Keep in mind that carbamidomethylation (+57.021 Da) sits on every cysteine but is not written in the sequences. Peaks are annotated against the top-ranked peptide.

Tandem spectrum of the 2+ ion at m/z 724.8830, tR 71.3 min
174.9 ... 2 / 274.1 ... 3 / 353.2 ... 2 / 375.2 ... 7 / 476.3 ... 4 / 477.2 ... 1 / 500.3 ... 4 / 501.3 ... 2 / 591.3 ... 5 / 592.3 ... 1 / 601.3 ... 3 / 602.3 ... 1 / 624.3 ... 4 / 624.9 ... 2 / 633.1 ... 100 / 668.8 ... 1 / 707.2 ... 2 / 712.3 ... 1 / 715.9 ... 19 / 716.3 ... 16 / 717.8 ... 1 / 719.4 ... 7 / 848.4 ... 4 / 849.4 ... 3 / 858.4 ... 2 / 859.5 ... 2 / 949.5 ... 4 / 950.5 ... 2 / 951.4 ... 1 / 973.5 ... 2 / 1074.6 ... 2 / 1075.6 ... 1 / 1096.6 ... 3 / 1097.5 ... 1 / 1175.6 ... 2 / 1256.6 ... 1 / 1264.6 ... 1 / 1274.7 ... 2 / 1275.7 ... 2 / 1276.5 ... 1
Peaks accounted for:
y2 +VR 274.1
y3 +T 375.2
y4 +T 476.3
y5 +D 591.3
y6 +Q 719.4
y7 +E 848.4
y8 +T 949.5
y9 +F 1096.6
y11(2+) +PA 633.1
b4 353.2
b5 +F 500.3
b6 +T 601.3
b9 +EQD 973.5
b10 +T 1074.6
b11 +T 1175.6
b12 +V 1274.7
b7-H2O 712.3
b12-H2O 1256.6
prec-H2O(2+) 715.9
y4 isotope 477.2
b5 isotope 501.3
y5 isotope 592.3
b6 isotope 602.3
y7 isotope 849.4
y8 isotope 950.5
b10 isotope 1075.6
y9 isotope 1097.5
First choice: LAPAFTEQDTTVR
Estimated probability: 0.99
Other candidates: n/a
Elemental formula: C63H101N17O22; Monoisotopic mass: 1447.7307 Da; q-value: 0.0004; Protein match: ATP synthase subunit beta (atpD, S7TQ28); Organism: Desulfococcus multivorans; Measured neutral mass: 1447.751 Da

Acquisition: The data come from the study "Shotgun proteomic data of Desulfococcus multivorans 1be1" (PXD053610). In terms of species, the sample is from Desulfococcus multivorans DSM 2059. Sample conditions: strain: 1be1 (DSM 2059); material: cells; extract: whole-cell lysate, tryptic digest (soluble proteins, shotgun). The proteins were cleaved with trypsin. Data were collected on Bruker Daltonics amaZon series. Fragment masses are of low resolution, good to about 0.5 m/z.